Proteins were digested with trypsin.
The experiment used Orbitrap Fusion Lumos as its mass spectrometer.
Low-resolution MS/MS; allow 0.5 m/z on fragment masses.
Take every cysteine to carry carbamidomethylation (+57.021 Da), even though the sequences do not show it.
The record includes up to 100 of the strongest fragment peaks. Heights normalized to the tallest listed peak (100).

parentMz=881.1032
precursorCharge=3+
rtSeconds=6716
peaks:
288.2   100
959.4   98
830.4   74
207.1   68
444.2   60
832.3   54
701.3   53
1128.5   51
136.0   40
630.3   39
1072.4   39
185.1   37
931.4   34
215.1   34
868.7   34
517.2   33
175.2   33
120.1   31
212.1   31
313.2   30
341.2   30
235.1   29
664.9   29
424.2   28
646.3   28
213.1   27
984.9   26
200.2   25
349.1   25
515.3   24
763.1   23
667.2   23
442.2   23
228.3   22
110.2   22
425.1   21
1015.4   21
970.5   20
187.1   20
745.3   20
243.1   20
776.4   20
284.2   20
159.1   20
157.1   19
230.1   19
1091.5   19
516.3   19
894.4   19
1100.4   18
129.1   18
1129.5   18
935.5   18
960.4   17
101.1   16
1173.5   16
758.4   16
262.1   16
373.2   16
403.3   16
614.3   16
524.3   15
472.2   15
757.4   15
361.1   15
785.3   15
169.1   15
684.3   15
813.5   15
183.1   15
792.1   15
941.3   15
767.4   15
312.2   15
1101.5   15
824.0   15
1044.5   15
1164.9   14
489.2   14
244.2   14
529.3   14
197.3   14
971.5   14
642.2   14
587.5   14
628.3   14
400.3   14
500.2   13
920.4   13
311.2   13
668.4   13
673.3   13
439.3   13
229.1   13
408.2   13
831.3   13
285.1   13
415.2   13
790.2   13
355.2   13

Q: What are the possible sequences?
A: SFNLDLMHGLPDQTLEEALNDLR, probability 99%

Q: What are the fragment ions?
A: 120.1 is Imm-F; 157.1 is y1-H2O; 175.2 is y1; 207.1 is a2; 235.1 is b2; 288.2 is y2; 349.1 is b3; 403.3 is y3; 500.2 is y4-NH3; 517.2 is y4; 630.3 is y5; 684.3 is y6-NH3; 701.3 is y6; 757.4 is y13++; 776.4 is b14-H2O++; 785.3 is b14++; 830.4 is y7; 831.3 is y7 isotope; 941.3 is b8-NH3 or y8-H2O; 959.4 is y8; 960.4 is y8 isotope; 1015.4 is b9; 1072.4 is y9; 1128.5 is b10; 1129.5 is b10 isotope; 1173.5 is y10

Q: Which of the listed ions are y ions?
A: y1, y2, y3, y4, y5, y6, y7, y8, y9, y10 and y13.

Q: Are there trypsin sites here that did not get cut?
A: No missed sites.

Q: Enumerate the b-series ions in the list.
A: b2, b3, b9, b10 and b14.